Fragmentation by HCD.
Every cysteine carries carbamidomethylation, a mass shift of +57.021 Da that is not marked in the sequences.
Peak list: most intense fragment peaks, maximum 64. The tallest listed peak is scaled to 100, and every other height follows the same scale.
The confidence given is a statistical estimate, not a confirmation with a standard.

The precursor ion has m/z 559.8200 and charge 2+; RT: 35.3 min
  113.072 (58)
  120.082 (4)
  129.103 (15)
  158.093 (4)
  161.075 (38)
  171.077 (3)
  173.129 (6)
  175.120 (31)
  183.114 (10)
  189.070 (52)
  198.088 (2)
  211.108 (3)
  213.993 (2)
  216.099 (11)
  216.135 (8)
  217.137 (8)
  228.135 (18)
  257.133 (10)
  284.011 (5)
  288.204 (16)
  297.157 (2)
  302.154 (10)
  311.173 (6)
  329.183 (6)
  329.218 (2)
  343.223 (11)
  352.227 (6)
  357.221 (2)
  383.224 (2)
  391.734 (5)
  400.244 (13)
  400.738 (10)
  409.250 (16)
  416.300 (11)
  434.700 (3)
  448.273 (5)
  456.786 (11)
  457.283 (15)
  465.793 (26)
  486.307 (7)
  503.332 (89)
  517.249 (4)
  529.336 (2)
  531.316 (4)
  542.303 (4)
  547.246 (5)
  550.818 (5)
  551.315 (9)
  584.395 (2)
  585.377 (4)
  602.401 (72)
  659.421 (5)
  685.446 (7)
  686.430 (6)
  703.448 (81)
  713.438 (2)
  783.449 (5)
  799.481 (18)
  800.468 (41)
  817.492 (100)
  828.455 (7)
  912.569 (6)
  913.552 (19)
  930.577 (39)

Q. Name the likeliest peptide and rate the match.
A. GMLNTVSKIR
Probability correct: 90%

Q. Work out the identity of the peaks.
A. 175.12 -> y1; 288.20 -> y2; 416.30 -> y3; 503.33 -> y4; 602.40 -> y5; 703.45 -> y6; 352.23 -> y6 2+; 817.49 -> y7; 409.25 -> y7 2+; 930.58 -> y8; 465.79 -> y8 2+; 531.32 -> y9 2+; 189.07 -> b2; 302.15 -> b3; 517.25 -> b5; 158.09 -> y1-NH3; 486.31 -> y4-NH3; 584.40 -> y5-H2O; 585.38 -> y5-NH3; 343.22 -> y6-H2O 2+; 799.48 -> y7-H2O; 800.47 -> y7-NH3; 400.24 -> y7-H2O 2+; 400.74 -> y7-NH3 2+; 912.57 -> y8-H2O; 913.55 -> y8-NH3; 456.79 -> y8-H2O 2+; 457.28 -> y8-NH3 2+; 161.08 -> a2; 550.82 -> prec-H2O 2+; 551.32 -> prec-NH3 2+; 198.09 -> internal-NT-H2O; 216.10 -> internal-NT; 216.14 -> internal-SK; 228.14 -> internal-LN; 311.17 -> internal-LNT-H2O; 329.18 -> internal-LNT; 329.22 -> internal-SKI

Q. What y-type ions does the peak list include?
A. y1, y2, y3, y4, y5, y6, y7, y8 and y9.